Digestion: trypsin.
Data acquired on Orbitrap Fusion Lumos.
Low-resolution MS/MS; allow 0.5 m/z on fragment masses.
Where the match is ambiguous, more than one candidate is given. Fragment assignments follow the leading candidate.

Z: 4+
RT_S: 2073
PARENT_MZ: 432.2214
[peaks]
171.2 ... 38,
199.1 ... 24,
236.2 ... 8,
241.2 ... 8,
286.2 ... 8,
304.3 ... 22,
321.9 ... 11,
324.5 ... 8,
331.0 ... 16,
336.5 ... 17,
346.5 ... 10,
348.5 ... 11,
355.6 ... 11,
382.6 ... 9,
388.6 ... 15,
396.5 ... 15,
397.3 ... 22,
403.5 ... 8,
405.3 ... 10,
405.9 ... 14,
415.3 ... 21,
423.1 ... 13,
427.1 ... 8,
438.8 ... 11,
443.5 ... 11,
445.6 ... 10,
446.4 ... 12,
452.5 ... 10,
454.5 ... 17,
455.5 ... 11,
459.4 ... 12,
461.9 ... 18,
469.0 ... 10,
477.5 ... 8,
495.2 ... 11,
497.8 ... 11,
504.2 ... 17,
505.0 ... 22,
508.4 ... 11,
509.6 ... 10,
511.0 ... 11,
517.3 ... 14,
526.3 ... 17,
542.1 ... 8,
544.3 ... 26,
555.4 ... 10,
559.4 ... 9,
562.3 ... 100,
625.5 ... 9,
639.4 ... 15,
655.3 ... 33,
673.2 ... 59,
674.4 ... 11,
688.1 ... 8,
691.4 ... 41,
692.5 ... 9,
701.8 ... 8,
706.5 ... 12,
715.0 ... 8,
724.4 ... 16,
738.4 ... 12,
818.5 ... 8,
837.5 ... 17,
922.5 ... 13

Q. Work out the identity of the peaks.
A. 304.3 = y2; 562.3 = y4; 691.4 = y5; 715.0 = y11 2+; 199.1 = b2; 397.3 = b7 2+; 922.5 = b8; 461.9 = b8 2+; 286.2 = y2-H2O; 415.3 = y3-H2O; 544.3 = y4-H2O; 171.2 = a2

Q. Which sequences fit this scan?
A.
1. VVVHKETELEEERE 0.99

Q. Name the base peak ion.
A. It is y4 at m/z 562.3: the last 4 residues (EERE), charge 1+.

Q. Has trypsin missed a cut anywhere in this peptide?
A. Missed sites: 2, after K5 and R13.

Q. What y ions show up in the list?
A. y2, y4, y5 and y11.

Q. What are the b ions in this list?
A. b2, b7 and b8.